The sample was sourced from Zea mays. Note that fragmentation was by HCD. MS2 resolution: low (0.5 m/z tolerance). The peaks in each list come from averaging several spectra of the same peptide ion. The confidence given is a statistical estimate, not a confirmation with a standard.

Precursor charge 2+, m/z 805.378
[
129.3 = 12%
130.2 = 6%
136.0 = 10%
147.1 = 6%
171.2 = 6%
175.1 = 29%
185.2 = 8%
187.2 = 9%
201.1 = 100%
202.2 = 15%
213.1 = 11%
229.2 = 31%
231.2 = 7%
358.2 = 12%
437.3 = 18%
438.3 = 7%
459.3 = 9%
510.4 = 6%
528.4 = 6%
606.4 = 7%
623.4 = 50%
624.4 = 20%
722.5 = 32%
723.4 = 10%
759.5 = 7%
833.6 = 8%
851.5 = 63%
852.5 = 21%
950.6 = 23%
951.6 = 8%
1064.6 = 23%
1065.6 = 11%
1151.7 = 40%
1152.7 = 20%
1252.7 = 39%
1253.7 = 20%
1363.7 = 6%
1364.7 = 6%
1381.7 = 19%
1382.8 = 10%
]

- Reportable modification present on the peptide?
  No, there is none to report.

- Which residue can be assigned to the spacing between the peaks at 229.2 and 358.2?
  Observed difference: 129.0. Matching residue: glutamate (E). Residue mass: 129.0.

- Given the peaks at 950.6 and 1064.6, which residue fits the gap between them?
  The spacing of 114.0 matches asparagine (N), whose residue mass is 114.0.

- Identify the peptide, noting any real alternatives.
    DIETSNVEVWFDR | 0.99

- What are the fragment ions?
  201.1  a2
851.5  y6
623.4  y4
1151.7  y9
1252.7  y10
722.5  y5
229.2  b2
175.1  y1
950.6  y7
1064.6  y8
852.5  y6 isotope
1253.7  y10 isotope
1152.7  y9 isotope
624.4  y4 isotope
1381.7  y11
437.3  y3
358.2  b3
1065.6  y8 isotope
1382.8  y11 isotope
723.4  y5 isotope
459.3  b4
951.6  y7 isotope
833.6  y6-H2O
759.5  b7
438.3  y3 isotope
606.4  y4-NH3
1363.7  y11-H2O
528.4  b5-H2O

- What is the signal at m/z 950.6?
  The annotation at m/z 950.6 is y7, which stands for the last 7 residues (VEVWFDR), charge 1+.